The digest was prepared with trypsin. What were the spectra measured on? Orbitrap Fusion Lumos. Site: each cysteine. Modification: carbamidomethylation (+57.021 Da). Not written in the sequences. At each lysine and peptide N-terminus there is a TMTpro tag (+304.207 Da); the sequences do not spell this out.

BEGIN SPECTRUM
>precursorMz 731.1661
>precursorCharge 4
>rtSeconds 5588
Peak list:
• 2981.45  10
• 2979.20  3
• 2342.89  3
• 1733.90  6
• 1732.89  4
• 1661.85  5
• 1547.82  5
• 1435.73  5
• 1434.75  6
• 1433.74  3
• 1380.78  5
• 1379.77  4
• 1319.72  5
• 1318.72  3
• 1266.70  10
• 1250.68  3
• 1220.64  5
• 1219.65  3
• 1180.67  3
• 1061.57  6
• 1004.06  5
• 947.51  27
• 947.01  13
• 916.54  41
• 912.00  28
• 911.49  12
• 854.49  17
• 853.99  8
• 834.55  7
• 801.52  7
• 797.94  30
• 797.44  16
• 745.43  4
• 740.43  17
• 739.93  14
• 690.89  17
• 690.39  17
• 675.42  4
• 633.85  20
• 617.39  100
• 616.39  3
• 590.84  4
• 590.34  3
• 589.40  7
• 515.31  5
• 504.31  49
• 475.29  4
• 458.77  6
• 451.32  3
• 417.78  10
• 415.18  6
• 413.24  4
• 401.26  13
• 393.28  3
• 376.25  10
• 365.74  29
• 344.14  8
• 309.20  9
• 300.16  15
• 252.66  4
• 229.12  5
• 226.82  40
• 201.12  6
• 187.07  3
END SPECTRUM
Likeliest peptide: AQLLADLADLDVLSTEDLKNR
Probability correct: 99%
Mass error: -0.5 ppm; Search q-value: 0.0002; Stretches of unproven order: L4-A5, T15-E16, L18-R21
Ions assigned: y(4) at 834.55, y(4) 2+ at 417.78, y(5) 2+ +D at 475.29, y(7) 2+ +TE at 590.34, y(8) +S at 1266.70, y(8) 2+ at 633.85, y(9) +L at 1379.77, y(9) 2+ at 690.39, y(10) 2+ +V at 739.93, y(11) 2+ +D at 797.44, y(12) 2+ +L at 853.99, y(13) 2+ +D at 911.49, y(14) 2+ +A at 947.01, b(1) +A at 376.25, b(2) +Q at 504.31, b(3) +L at 617.39, b(5) +LA at 801.52, b(6) +D at 916.54, a(3) at 589.40, int AD at 187.07, int LS at 201.12, int DL at 229.12, int LAD at 300.16, int DLD at 344.14, int LLAD at 413.24, int DLAD at 415.18, y(7) 2+ iso1 at 590.84, y(9) 2+ iso1 at 690.89, y(10) 2+ iso1 at 740.43, y(12) 2+ iso1 at 854.49, y(14) 2+ iso1 at 947.51, y(9) iso1 at 1380.78